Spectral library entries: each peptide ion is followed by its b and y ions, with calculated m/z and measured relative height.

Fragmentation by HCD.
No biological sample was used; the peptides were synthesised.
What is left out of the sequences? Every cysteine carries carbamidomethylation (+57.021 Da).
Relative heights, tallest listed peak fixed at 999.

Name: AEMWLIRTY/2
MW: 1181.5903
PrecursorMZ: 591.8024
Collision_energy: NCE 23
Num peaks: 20
182.081 127 y1
201.087 758 b2
283.129 270 y2
332.127 377 b3
426.242 76 y6(2+)
439.230 605 y3
450.742 103 b7(2+)
491.763 737 y7(2+)
501.265 63 b8(2+)
518.207 301 b4
552.314 864 y4
556.284 33 y8(2+)
631.291 293 b5
665.398 999 y5
744.375 118 b6
851.477 803 y6
900.476 237 b7
982.518 462 y7
1001.524 83 b8
1111.560 13 y8

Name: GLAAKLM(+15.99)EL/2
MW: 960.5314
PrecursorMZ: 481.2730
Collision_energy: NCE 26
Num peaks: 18
132.102 78 y1
171.113 402 b2
242.150 154 b3
261.145 24 y2
313.187 29 b4
351.204 7 b7(2+)
396.220 75 y7(2+)
408.180 24 y3
415.726 30 b8(2+)
441.282 8 b5
452.762 16 y8(2+)
521.264 38 y4
554.366 24 b6
649.359 117 y5
701.401 85 b7
720.396 310 y6
791.433 999 y7
830.444 138 b8

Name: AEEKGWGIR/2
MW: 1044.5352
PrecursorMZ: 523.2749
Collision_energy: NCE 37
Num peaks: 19
175.119 173 y1
201.087 303 b2
288.203 21 y2
330.130 19 b3
345.224 192 y3
351.166 11 b6(2+)
358.714 111 y6(2+)
423.235 33 y7(2+)
458.225 2 b4
487.756 18 y8(2+)
515.246 18 b5
531.304 165 y4
588.325 999 y5
701.325 3 b6
716.420 310 y6
758.347 6 b7
845.463 284 y7
871.431 3 b8
974.505 25 y8

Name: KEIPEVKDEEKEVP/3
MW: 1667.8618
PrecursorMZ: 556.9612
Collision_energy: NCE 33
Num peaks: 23
116.071 999 y1
215.139 150 y2
258.145 76 b2
299.166 5 b5(2+)
371.229 304 b3
468.282 14 b4
470.261 21 b8(2+)
487.245 12 y8(2+)
534.782 26 b9(2+)
536.780 11 y9(2+)
597.324 96 b5
599.304 67 b10(2+)
601.301 17 y10(2+)
649.827 43 y11(2+)
663.351 67 b11(2+)
696.393 66 b6
706.369 6 y12(2+)
727.872 132 b12(2+)
777.406 109 b13(2+)
845.389 14 y7
973.484 9 y8
1068.557 23 b9
1197.600 22 b10

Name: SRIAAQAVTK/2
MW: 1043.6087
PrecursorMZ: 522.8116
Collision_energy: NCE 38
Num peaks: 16
147.113 423 y1
244.140 53 b2
248.160 504 y2
250.153 27 b5(2+)
314.182 155 b6(2+)
347.229 52 y3
349.701 93 b7(2+)
418.266 46 y4
428.262 27 b4
449.759 27 b9(2+)
499.299 192 b5
627.357 506 b6
688.399 25 y7
698.394 999 b7
797.463 314 b8
898.510 85 b9

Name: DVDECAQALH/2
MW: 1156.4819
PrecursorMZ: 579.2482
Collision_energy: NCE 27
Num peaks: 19
156.077 325 y1
215.103 627 b2
269.161 145 y2
330.130 362 b3
340.198 320 y3
350.166 129 y6(2+)
414.687 22 y7(2+)
459.172 113 b4
468.257 188 y4
472.201 123 y8(2+)
521.735 20 y9(2+)
539.294 438 y5
619.203 31 b5
690.240 30 b6
699.324 571 y6
818.299 11 b7
828.367 264 y7
889.336 14 b8
943.394 999 y8

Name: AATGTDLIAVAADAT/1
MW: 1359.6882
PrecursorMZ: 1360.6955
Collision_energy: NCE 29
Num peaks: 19
143.081 12 b2
244.129 25 b3
301.151 14 b4
306.130 9 y3
377.167 21 y4
402.198 56 b5
448.204 37 y5
517.225 294 b6
547.272 29 y6
618.309 74 y7
630.309 902 b7
731.393 32 y8
743.393 908 b8
814.430 999 b9
913.499 639 b10
984.536 296 b11
1055.573 76 b12
1170.600 77 b13
1241.637 36 b14